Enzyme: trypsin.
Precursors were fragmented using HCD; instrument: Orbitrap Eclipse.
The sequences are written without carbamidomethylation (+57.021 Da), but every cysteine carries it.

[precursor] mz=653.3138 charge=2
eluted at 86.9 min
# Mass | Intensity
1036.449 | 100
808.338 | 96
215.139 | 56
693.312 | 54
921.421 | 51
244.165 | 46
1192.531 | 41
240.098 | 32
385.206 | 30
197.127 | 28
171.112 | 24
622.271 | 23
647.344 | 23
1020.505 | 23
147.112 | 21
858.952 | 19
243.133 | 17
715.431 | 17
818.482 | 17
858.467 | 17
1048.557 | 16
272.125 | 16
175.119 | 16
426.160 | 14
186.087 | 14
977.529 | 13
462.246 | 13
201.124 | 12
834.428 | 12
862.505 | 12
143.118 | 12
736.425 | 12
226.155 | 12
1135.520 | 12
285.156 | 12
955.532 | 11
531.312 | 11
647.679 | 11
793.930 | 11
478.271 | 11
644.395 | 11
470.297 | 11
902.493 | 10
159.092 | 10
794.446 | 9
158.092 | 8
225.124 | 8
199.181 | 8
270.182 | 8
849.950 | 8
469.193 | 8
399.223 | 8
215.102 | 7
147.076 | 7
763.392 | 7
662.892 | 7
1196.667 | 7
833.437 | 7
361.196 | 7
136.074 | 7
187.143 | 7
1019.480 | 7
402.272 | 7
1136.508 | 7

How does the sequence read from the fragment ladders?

Precursor record: m/z 653.3138 | charge 2+ | neutral mass 1304.613 Da.

Here is the y series, read from the C-terminus and starting from water plus a proton (19.018):
y1 175.119: +156.101 = R
y2 361.196: +186.077 = W
y3 462.246: +101.050 = T
y4 622.271: +160.025 = C(+57.02)
y5 693.312: +71.041 = A
y6 808.338: +115.026 = D
y7 921.421: +113.083 = L/I
y8 1036.449: +115.028 = D
y9 1135.520: +99.071 = V
y10 1192.531: +57.011 = G
From the final y ion to the whole peptide (MH+): 113.09 = L/I

Reading the b ions from the N-terminus, with a proton (1.007) as the start:
b2 171.112: +170.105 = possibly A + V, or G + L/I
b3 270.182: +99.070 = V
b4 385.206: +115.024 = D

The peptide comes out as LGVDLDACTWR, calculated mass 1304.618 Da. Telling L from I takes more than these masses.

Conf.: near certain
Ions assigned: a2 143.118, y1-17 158.092, imm W 159.092, b2 171.112, y1 175.119, int. VD 215.102, b3 270.182, int. GVD 272.125, y2 361.196, b4 385.206, y3 462.246, y4 622.271, y5 693.312, y6 808.338, y7 921.421, y8 1036.449, y9 1135.520, y10 1192.531
Looks chimeric with: EQADFAIEALAK/2 at m/z 653.33, with y1 147.112, y4 402.272, y5 531.312, y6 644.395, y7 715.431, y8 862.505, y9 977.529, y10 1048.557